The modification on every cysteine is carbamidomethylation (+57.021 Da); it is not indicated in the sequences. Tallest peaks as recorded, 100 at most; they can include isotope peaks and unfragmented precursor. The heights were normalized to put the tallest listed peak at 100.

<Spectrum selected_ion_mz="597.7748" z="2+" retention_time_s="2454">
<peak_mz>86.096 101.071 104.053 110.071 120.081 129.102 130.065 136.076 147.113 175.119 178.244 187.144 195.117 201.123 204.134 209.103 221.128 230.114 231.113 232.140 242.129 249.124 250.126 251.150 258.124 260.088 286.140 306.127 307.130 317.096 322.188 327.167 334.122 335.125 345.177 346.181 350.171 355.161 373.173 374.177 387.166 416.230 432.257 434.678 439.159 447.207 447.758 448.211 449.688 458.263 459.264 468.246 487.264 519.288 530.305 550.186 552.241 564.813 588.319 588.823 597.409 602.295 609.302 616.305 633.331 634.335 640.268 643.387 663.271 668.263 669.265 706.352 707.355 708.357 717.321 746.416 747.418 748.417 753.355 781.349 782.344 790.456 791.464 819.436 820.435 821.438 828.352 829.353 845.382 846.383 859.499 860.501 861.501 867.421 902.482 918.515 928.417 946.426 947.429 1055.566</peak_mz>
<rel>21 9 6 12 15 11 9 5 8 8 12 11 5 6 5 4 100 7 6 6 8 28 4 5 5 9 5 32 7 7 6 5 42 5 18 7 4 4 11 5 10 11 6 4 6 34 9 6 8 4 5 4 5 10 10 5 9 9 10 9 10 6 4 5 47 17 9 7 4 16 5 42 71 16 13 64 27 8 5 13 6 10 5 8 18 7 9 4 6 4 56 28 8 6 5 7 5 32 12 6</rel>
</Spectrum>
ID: TFTQDDAHLF
Confidence in the match: confident, 98%
Molecular formula: C54H75N13O18
Theoretical neutral mass: 1193.5353 Da
Explained intensity: 25%
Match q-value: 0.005
From protein: Threonine--tRNA ligase (thrS, A0A0S3UHV0)
Protein positions: 383-392
Labelled peaks:
m/z 86.096: Imm-L/I
m/z 101.071: Imm-Q
m/z 110.071: Imm-H
m/z 120.081: Imm-F
m/z 221.128: a2
m/z 231.113: b2-H2O
m/z 249.124: b2
m/z 250.126: b2 iso1
m/z 322.188: int AHL
m/z 350.171: b3
m/z 416.230: y3
m/z 439.159: int DDAH
m/z 449.688: b8-H2O²⁺
m/z 487.264: y4
m/z 602.295: y5
m/z 717.321: y6
m/z 828.352: y7-NH3
m/z 829.353: y7-NH3 iso1
m/z 845.382: y7
m/z 846.383: y7 iso1
m/z 928.417: y8-H2O
m/z 946.426: y8
m/z 947.429: y8 iso1

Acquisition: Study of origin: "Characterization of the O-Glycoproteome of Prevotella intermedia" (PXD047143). The sample was sourced from Prevotella intermedia ATCC 25611 = DSM 20706. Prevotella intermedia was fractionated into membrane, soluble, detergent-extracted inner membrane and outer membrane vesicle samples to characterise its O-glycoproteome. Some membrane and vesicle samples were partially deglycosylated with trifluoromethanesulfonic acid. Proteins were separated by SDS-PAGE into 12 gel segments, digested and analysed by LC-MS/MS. Recorded for this sample: strain: ATCC 25611. Proteolysis: trypsin. The data come from Orbitrap Fusion Lumos.